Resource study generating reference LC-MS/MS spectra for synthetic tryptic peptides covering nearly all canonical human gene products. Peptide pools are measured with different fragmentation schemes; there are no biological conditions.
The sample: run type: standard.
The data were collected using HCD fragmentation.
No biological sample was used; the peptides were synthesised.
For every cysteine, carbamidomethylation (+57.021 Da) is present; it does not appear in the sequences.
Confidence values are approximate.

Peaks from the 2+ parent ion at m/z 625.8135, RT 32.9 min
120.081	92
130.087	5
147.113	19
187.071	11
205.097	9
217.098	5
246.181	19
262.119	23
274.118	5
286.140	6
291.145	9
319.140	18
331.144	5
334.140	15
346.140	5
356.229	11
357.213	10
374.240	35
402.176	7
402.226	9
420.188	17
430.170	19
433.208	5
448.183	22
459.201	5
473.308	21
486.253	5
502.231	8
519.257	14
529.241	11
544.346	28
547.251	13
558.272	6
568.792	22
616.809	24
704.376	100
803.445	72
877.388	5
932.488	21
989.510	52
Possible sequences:
1. GGFGEVCAVQVK (confidence 0.99)
Theoretical neutral mass: 1249.6125 Da
Mass error: -0.0 ppm
Explained intensity: 96%
Order not shown by the fragments: none
What each peak is:
y1 147.113
y2 246.181
y3 374.240
y4 473.308
y5 544.346
y6 704.376
y7 803.445
y7++ 402.226
y8 932.488
y9 989.510
y10++ 568.792
b3 262.119
b4 319.140
b5 448.183
b6 547.251
b9 877.388
y1-NH3 130.087
y3-H2O 356.229
y3-NH3 357.213
y9-H2O++ 486.253
b5-H2O 430.170
b6-H2O 529.241
a4 291.145
a5 420.188
a6 519.257
parent-H2O++ 616.809
GE internal 187.071
GF internal 205.097
GEV internal 286.140
VCA internal 331.144
FGE internal 334.140
FGEV internal 433.208
CAVQ internal 459.201
imm(F) 120.081